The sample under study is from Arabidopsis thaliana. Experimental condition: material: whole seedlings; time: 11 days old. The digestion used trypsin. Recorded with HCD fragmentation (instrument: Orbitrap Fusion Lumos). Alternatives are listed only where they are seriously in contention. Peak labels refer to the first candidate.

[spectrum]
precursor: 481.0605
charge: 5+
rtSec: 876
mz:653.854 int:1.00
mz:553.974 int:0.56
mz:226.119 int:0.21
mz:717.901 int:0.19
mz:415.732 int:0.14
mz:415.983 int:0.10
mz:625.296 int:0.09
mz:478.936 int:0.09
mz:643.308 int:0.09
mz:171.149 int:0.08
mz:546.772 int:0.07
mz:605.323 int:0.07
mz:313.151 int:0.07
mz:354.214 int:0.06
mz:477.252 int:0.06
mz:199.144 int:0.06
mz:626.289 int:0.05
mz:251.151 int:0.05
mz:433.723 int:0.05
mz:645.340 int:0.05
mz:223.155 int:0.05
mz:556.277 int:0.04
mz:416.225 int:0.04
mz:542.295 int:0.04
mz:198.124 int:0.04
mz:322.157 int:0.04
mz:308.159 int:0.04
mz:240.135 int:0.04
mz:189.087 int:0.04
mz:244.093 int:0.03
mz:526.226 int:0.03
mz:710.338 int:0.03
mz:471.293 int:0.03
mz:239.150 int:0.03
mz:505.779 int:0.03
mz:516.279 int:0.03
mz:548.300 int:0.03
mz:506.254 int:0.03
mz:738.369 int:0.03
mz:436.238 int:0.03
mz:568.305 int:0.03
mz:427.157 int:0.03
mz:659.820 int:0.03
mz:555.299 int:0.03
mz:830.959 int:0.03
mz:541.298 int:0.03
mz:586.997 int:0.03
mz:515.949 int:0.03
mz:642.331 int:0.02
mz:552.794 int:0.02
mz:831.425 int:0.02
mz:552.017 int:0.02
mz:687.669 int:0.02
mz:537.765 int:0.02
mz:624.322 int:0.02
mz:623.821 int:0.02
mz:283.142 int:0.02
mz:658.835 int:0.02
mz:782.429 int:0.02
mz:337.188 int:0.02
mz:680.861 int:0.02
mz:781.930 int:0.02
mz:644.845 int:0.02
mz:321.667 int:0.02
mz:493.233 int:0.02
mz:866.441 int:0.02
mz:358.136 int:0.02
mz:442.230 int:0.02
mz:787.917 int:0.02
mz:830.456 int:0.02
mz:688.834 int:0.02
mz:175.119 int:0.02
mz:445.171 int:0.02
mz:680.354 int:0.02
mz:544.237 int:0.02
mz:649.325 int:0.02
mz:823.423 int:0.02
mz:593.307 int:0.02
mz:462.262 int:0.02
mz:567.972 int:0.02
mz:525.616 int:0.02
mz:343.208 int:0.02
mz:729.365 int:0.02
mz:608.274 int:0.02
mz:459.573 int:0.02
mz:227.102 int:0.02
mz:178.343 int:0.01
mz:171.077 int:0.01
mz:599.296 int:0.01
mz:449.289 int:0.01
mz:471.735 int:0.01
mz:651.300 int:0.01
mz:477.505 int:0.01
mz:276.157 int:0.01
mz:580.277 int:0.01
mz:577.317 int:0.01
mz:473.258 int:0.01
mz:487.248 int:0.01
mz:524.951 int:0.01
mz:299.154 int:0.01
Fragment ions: 175.119 y(1)+ +R | 343.208 y(3)+ +PA | 462.262 y(8)++ | 505.779 y(9)++ +S | 541.298 y(10)++ +A | 605.323 y(12)++ +GA | 653.854 y(13)++ +P | 436.238 y(13)+++ | 717.901 y(14)++ +K | 478.936 y(14)+++ | 781.930 y(15)++ +Q | 830.456 y(16)++ +P | 553.974 y(16)+++ | 586.997 y(17)+++ +V | 199.144 b(2)+ +VV | 442.230 b(4)+ +DQ | 556.277 b(5)+ +N | 643.308 b(6)+ +S | 568.305 y(11)-NH3++ | 644.845 y(13)-H2O++ | 645.340 y(13)-NH3++ | 625.296 b(6)-H2O+ | 171.149 a(2)+ | 198.124 int PQ-CO | 223.155 int HL-CO | 226.119 int PQ | 244.093 int DQ | 251.151 int HL | 354.214 int PQK | 358.136 int DQN | 445.171 int DQNS | 782.429 y(15)++ M+1 | 830.959 y(16)++ M+1
What it could be:
#1 VVDQNSVPQKPGAASSSHLRPAR, 99%
Modifications: none | Monoisotopic mass: 2400.2622 Da | Share of listed intensity explained: 62% | Bond coverage: 14 of 22 | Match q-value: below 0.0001 | Protein match: Expressed protein (At2g33845, Q8RYC3) | Position in protein: 76-98 | Organism: Arabidopsis thaliana | Measured neutral mass: 2400.266 Da